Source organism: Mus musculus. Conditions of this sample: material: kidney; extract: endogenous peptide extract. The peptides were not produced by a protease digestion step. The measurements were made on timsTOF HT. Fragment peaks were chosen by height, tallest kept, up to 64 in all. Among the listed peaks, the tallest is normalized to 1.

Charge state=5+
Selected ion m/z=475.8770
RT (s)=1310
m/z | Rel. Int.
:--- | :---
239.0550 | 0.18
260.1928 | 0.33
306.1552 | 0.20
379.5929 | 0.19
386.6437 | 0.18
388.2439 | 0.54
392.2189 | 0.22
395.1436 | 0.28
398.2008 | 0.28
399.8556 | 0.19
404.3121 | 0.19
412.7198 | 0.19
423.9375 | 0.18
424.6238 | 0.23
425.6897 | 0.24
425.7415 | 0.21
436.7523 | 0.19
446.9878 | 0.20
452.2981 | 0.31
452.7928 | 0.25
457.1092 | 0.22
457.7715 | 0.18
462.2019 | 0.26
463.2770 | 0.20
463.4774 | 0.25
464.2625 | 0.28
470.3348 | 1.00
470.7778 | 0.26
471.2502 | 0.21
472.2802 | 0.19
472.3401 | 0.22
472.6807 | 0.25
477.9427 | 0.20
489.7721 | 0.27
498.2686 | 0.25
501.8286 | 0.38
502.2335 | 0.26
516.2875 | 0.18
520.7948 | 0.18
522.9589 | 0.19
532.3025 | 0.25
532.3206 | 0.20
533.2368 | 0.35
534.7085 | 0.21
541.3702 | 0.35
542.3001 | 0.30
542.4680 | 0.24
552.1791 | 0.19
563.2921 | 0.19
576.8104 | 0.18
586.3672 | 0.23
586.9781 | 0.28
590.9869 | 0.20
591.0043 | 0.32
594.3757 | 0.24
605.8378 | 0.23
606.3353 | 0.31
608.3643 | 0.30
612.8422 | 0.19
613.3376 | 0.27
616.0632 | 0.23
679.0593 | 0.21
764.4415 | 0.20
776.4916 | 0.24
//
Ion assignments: [(260.19, "y2 +IK"), (470.33, "y4 +PL"), (541.37, "y5 +A"), (388.24, "y7^2 +PH"), (452.30, "y8^2 +K"), (501.83, "y9^2 +V"), (462.20, "b4"), (533.24, "b5 +A"), (398.20, "b4-CH4SO"), (472.28, "prec-H2O^5"), (306.16, "internal PHA")]
Suggested sequence: [Acetyl]-GSKM[Oxidation]ASATRVVQVVKPHAPLIK, probability 90%
Modified residues: acetylation on the N-terminus and oxidation on M4; Chemical formula: C105H183N31O29S; Calculated monoisotopic mass: 2374.3519 Da; Precursor mass error: -1.4 ppm; Matched intensity: 26%; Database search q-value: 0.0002